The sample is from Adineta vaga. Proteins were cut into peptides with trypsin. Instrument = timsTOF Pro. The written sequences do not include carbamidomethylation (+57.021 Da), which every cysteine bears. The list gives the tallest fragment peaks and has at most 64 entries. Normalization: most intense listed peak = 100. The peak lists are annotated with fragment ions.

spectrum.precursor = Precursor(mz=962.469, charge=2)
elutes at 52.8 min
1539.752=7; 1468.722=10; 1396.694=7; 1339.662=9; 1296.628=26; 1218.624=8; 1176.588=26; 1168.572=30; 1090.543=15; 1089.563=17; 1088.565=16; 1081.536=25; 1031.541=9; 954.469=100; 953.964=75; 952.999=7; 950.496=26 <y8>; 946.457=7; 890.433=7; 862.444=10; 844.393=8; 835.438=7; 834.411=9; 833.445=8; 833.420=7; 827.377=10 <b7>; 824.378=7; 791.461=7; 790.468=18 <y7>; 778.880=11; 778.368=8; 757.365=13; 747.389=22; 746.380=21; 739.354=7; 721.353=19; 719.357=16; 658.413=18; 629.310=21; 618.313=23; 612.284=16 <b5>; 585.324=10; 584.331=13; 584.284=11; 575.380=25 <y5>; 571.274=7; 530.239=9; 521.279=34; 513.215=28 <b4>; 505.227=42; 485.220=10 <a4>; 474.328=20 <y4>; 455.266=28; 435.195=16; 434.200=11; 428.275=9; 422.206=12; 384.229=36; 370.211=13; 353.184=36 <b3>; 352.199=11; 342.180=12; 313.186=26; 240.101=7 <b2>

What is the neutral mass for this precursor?
The neutral mass is 1922.923 Da, from (m/z − 1.00728) × 2.

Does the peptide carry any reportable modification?
Yes. To be listed: cyclisation to pyroglutamate on the N-terminus and oxidation on M8.

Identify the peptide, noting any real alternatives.
(-17.03)-QQLCVQSM(+15.99)CSQTTLLK (probable, 90%)
Apparently also in the isolation window: AQIAAQYSGAQLTVAGEDK (2+), giving 313.186 = b3, 384.229 = b4, 455.266 = b5, 618.313 = y6, 719.357 = y7, 833.420 = b8, 1031.541 = y10, 1088.565 = y11